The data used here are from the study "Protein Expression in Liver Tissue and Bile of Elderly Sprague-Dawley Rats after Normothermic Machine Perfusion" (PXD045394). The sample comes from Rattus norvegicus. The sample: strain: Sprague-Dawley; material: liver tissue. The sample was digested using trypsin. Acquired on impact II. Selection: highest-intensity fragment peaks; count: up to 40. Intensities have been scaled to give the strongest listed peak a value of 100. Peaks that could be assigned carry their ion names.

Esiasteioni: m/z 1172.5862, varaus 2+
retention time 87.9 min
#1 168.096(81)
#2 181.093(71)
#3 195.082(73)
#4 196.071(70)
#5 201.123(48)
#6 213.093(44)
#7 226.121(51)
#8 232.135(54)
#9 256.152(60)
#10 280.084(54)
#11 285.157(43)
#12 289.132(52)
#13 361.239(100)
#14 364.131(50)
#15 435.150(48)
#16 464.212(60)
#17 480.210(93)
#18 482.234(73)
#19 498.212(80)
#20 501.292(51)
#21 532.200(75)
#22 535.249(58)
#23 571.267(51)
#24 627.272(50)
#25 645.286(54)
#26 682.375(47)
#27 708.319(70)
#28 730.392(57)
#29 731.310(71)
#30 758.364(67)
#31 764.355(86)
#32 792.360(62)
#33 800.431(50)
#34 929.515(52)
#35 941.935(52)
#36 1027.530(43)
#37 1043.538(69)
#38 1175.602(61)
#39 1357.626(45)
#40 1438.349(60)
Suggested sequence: unidentified
Precursor neutral mass: 2343.158 Da